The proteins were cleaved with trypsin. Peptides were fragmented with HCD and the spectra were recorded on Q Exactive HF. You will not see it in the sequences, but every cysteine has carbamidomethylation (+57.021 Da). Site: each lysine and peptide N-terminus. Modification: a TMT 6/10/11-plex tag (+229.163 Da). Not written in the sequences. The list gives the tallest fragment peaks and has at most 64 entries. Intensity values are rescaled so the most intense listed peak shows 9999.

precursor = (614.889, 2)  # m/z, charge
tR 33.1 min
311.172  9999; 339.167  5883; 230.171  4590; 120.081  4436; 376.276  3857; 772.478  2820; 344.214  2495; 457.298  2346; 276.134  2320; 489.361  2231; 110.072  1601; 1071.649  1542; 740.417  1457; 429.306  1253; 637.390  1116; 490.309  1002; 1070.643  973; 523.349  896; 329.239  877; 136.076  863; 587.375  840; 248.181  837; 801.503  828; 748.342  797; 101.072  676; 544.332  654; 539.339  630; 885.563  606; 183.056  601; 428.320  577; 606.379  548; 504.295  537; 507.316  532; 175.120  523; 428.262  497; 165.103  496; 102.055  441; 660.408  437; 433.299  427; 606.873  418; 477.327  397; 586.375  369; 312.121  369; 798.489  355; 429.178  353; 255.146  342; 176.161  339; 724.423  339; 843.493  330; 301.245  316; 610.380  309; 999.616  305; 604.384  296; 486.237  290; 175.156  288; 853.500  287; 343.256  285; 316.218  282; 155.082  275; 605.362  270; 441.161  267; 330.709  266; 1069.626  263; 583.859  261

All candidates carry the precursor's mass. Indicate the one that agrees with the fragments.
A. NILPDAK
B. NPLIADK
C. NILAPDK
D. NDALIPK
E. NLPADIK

NLPADIK, choice E. b and y ions matched in the spectrum: 6 for A, 4 for B, 6 for C, 4 for D and 9 for E.

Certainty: 0.95
Fragment matches: 230.171 [intact tag], 316.218 [a1], 344.214 [b1], 376.276 [y1], 429.306 [a2], 457.298 [b2], 489.361 [y2], 586.375 [y3-H2O], 604.384 [y3], 606.379 [prec-NH3++], 740.417 [b5], 772.478 [y5], 853.500 [b6], 885.563 [y6]